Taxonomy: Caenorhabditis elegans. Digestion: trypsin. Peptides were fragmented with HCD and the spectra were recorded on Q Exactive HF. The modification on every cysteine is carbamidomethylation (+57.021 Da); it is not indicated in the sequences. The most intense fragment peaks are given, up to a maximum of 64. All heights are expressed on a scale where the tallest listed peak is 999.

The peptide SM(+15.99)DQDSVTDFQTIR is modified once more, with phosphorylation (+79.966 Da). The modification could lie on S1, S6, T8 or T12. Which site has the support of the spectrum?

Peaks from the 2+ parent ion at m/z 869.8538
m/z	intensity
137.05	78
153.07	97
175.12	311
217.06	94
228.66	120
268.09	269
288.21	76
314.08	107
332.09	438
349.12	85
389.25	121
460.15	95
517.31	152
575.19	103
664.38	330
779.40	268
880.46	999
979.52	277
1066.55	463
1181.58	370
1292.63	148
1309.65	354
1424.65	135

Looking at y9 at 1066.55, y10 at 1181.58 and y11 at 1309.65, the match is with S1, not with S6. S1 fits y7 at 880.46, y9 at 1066.55 and y10 at 1181.58; the alternative, T8, fails to. For y7 at 880.46, y9 at 1066.55 and y10 at 1181.58, S1 gives a match and placement on T12 gives none. With the modification at S1, the peptide reads S(+79.97)M(+15.99)DQDSVTDFQTIR.

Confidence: 99%
Fragment matches: y7 880.46; y9 1066.55; b3-98 332.09; y10 1181.58; y11 1309.65; y5 664.38; y1 175.12; y8 979.52; y6 779.40; y4 517.31; y11-17 1292.63; y12 1424.65; y3 389.25; b5-98 575.19; b4-98 460.15; b2-98 217.06; y2 288.21